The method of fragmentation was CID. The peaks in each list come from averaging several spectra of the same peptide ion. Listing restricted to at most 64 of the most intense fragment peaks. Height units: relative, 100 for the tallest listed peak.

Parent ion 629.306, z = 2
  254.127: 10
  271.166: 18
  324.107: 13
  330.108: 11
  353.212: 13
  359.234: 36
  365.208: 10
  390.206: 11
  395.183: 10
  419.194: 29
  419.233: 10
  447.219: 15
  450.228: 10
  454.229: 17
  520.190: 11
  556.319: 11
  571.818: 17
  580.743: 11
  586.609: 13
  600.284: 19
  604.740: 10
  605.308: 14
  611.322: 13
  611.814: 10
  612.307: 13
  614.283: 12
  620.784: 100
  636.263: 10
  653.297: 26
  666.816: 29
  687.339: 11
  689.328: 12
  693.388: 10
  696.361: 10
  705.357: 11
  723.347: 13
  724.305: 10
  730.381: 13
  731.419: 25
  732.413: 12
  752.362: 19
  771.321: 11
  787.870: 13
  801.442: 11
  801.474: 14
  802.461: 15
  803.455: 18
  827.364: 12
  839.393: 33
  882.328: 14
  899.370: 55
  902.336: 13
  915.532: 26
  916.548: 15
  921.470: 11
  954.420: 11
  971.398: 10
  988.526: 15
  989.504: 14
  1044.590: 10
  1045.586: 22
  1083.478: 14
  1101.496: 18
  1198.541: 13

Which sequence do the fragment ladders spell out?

With a charge of 2+, the precursor at m/z 629.306 amounts to 1256.597 Da as a neutral molecule.

y ladder (C-terminus first), start = water + proton (19.018):
y(n) 359.234: +340.216 = an open gap
y(n) 605.308: +246.074 = perhaps D + M (order unknown)
y(n) 752.362: +147.054 = F
y(n) 839.393: +87.031 = S
y(n) 954.420: +115.027 = D
y(n) 1101.496: +147.076 = F
Difference between MH+ and the last y ion: 156.11 = R

b-ion series, N-terminus onward, starting at 1.007 (a proton):
b(n) 419.194: +418.187 = an open gap
b(n) 653.297: +234.103 = perhaps A + Y, or F + S, or H + P (order unknown)
b(n) 899.370: +246.073 = perhaps D + M (order unknown)
b(n) 1083.478: +184.108 = perhaps A + L/I (order unknown)
The whole peptide (MH+ - H2O) lies 156.12 above the last b ion, matching R

So far the sequence reads RFDSF<gap 246.073><gap 184.108>R, with masses in place of the unread parts.

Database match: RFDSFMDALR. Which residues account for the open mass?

246.073 = MD (calculated 246.067)
184.108 = AL (calculated 184.121)
Whole peptide: calculated 1256.597 Da, measured 1256.597.

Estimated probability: 99%
Assigned peaks: y3 = 359.234, y5 = 605.308, y6 = 752.362, y7 = 839.393, y8 = 954.420, y9 = 1101.496, b3 = 419.194, b5 = 653.297, b7 = 899.370, b9 = 1083.478, y2-NH3 = 271.166, b5-NH3 = 636.263, b7-NH3 = 882.328, prec-NH3^2+ = 620.784